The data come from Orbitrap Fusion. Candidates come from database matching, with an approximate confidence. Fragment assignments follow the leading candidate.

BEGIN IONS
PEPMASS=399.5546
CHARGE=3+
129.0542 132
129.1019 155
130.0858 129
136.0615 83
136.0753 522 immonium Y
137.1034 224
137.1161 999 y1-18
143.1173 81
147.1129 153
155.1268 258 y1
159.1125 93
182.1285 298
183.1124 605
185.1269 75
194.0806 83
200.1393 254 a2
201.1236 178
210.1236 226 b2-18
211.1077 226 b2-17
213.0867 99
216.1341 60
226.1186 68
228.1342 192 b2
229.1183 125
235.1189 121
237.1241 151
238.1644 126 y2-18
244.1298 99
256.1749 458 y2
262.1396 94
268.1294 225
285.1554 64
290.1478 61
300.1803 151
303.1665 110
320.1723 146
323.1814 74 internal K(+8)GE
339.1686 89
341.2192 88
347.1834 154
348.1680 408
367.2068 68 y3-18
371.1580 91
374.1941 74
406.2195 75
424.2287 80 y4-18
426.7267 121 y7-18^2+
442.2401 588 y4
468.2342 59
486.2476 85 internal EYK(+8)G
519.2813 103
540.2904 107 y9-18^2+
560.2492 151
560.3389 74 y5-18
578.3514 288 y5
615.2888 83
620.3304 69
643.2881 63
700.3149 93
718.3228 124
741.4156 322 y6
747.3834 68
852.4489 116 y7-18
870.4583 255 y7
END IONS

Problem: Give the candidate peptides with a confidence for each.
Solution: VQVEYK(+8)GETK(+8) [very high, 99%]

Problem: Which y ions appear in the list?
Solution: y1, y2, y4, y5, y6 and y7.

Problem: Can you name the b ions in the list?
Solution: b2.

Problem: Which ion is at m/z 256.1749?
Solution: m/z 256.1749 is assigned as y2, that is, the last 2 residues (TK), charge 1+.